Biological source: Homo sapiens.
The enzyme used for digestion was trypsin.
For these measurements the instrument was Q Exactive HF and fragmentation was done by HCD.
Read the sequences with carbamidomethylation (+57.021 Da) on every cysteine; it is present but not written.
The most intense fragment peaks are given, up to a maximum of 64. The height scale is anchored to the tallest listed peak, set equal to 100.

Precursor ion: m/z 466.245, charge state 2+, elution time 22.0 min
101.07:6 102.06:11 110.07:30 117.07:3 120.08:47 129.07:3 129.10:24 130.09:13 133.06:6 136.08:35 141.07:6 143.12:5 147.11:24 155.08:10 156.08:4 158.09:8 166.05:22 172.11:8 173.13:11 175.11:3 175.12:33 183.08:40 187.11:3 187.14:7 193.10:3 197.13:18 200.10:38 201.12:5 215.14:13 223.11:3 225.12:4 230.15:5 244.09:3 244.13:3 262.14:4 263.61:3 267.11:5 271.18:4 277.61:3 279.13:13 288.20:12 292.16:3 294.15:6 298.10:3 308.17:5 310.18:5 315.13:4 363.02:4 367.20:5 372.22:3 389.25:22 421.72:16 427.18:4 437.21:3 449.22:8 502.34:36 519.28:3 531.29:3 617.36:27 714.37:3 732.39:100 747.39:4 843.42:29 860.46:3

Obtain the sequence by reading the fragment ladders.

The neutral mass of the precursor (m/z 466.245, 2+) is 930.475 Da.

y series, read from the C-terminus, starting from water plus a proton (19.018):
y1 175.12: +156.10 = R
y2 288.20: +113.08 = L/I
y3 389.25: +101.05 = T
y4 502.34: +113.09 = L/I
y5 617.36: +115.02 = D
y6 732.39: +115.03 = D
The whole peptide (MH+) lies 199.09 above the last y ion, matching a gap that may be A + Q (this step gives no order)

b series (read from the N-terminus; start 1.007, a proton):
b2 200.10: +199.09 = a gap that may be A + Q (this step gives no order)
b3 315.13: +115.03 = D

Partial sequence: [199.09 Da]DDLTLR. Read L as L or I.

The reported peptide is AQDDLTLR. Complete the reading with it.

The gap of 199.09 is AQ, calculated 199.096.
Total: 930.477 Da calculated, 930.475 Da from the precursor.

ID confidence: 0.99
Fragment annotation:
immonium Q: 101.07
y1-NH3: 158.09
a2: 172.11
y1: 175.12
b2-NH3: 183.08
int(LT-CO): 187.14
int(LT-H2O): 197.13
b2: 200.10
int(LT): 215.14
int(QD): 244.09
y2-NH3: 271.18
y2: 288.20
b3-NH3: 298.10
b3: 315.13
y3-NH3: 372.22
y3: 389.25
y7-H2O^2: 421.72
y4: 502.34
y5: 617.36
y6-H2O: 714.37
y6: 732.39
y7-NH3: 843.42